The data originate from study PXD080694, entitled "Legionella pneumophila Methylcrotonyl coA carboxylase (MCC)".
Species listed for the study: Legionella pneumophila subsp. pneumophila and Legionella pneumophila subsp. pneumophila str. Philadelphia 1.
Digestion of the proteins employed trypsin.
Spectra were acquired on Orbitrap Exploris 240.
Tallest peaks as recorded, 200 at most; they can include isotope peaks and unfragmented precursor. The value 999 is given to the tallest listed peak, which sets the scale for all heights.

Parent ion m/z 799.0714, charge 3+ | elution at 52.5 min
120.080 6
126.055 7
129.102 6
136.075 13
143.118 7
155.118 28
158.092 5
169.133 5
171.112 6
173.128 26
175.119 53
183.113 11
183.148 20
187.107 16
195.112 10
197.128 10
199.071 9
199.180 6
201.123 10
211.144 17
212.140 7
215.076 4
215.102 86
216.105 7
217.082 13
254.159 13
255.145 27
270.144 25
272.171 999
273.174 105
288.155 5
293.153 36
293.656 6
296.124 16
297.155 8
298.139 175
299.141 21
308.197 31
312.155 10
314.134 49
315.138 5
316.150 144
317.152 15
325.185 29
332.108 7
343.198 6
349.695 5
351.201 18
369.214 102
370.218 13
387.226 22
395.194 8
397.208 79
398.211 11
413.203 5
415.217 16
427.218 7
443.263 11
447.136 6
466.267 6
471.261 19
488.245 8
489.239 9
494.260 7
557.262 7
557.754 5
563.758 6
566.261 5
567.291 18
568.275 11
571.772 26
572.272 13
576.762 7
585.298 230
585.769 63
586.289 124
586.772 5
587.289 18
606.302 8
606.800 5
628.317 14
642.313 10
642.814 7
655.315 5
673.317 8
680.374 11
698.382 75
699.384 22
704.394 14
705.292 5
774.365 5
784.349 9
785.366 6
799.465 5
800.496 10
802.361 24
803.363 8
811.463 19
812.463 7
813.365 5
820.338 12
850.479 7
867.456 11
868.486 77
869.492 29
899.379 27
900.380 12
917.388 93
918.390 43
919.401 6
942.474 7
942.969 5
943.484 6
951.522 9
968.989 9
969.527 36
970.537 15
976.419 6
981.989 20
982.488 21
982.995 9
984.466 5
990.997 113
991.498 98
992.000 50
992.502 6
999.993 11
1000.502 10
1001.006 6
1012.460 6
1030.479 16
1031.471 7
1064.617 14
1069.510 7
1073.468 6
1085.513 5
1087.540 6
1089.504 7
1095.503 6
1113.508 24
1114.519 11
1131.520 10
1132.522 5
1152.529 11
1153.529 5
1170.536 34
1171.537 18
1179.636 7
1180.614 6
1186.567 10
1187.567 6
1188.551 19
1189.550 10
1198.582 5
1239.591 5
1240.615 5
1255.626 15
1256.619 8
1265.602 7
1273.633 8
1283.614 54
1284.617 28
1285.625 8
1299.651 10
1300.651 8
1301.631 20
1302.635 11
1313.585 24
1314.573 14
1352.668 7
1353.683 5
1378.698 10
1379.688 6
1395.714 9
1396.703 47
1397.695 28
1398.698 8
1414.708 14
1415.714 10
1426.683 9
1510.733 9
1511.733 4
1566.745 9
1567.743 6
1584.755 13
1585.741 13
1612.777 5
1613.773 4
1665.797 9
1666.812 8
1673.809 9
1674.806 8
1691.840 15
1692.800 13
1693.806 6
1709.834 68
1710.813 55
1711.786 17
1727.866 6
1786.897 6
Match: VDTVPPLYD(-h2o)SEDLTGIIPTDPR
Match confidence: less likely
Alternatives: VDTVPPLYDSED(-h2o)LTGIIPTDPR (less likely); VDTVPPLYDS(-h2o)EDLTGIIPTDPR (less likely); VDTVPPLYDSE(-h2o)DLTGIIPTDPR (less likely)
The doubt is over which residue is modified.
Precursor neutral mass: 2394.192 Da
Annotation (first sequence): imm. Y (136.08), internal GI-CO (143.12), y1-NH3 (158.09), internal VP-CO (169.13), internal GI (171.11), internal TV-CO (173.13), y1 (175.12), internal TV-H2O (183.11), internal PL-CO (183.15), a2 (187.11), internal PP (195.11), internal VP (197.13), internal DT-H2O (199.07), internal TV (201.12), internal PL (211.14), b2 (215.10), b2 iso1 (216.11), internal DT (217.08), y2-H2O (254.16), y2-NH3 (255.15), y2 (272.17), y2 iso1 (273.17), a3 (288.16), y5(2+) (293.15), y5(2+) iso1 (293.66), internal PTD-H2O (296.12), b3-H2O (298.14), b3-H2O iso1 (299.14), internal PPL (308.20), internal PTD (314.13), internal PTD iso1 (315.14), b3 (316.15), b3 iso1 (317.15), internal SED (332.11), y6(2+) (349.70), a4 (387.23), b4-H2O (397.21), b4-H2O iso1 (398.21), internal DTVP (413.20), b4 (415.22), internal IPTD (427.22), internal PPLY (471.26), y4 (488.25), b5-H2O (494.26), y5-H2O (567.29), y5-NH3 (568.28), y5 (585.30), y6-H2O (680.37), y6 (698.38), y6 iso1 (699.38), b7-H2O (704.39), y7 (811.46), y7 iso1 (812.46), y8-H2O (850.48), b8-H2O (867.46), y8 (868.49), y8 iso1 (869.49), y17(2+) (942.47), y17(2+) iso1 (942.97), y9-H2O (951.52), y9 (969.53), y9 iso1 (970.54), y18-H2O(2+) (981.99), y18-H2O(2+) iso1 (982.49), y18-H2O(2+) iso2 (983.00), y18(2+) (991.00), y18(2+) iso1 (991.50), y18(2+) iso2 (992.00), y18(2+) iso3 (992.50), y10-H2O (1064.62), b10 (1069.51), y11-H2O (1179.64), y11-NH3 (1180.61), b12 (1313.59), y13-H2O (1395.71), y13-NH3 (1396.70), y13-NH3 iso1 (1397.70), y13-NH3 iso2 (1398.70), b13 (1426.68), y14 (1510.73), y14 iso1 (1511.73), y15 (1673.81), y15 iso1 (1674.81), y16 (1786.90)